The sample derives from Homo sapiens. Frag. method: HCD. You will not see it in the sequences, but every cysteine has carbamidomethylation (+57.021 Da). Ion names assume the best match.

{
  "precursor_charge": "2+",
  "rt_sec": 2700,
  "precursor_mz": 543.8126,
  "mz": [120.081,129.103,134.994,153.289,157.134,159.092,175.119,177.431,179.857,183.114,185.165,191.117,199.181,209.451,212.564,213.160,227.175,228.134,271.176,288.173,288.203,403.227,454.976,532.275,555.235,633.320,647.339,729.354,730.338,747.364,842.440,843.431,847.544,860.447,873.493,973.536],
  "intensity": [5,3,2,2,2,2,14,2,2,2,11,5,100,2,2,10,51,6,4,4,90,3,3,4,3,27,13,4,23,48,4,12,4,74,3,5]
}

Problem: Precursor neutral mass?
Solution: Using (m/z − 1.00728) × 2, the mass is 1085.611 Da.

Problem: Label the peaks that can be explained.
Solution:
175.119 → y1 +R
288.203 → y2 +L
403.227 → y3 +D
532.275 → y4 +E
633.320 → y5 +T
747.364 → y6 +N
860.447 → y7 +L
973.536 → y8 +L
227.175 → b2 +LL
271.176 → y2-NH3
729.354 → y6-H2O
730.338 → y6-NH3
842.440 → y7-H2O
199.181 → a2
228.134 → int(LN)

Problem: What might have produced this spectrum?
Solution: LLLNTEDLR
Confidence: near certain, 99%
Runners-up: -

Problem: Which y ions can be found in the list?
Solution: y1, y2, y3, y4, y5, y6, y7 and y8.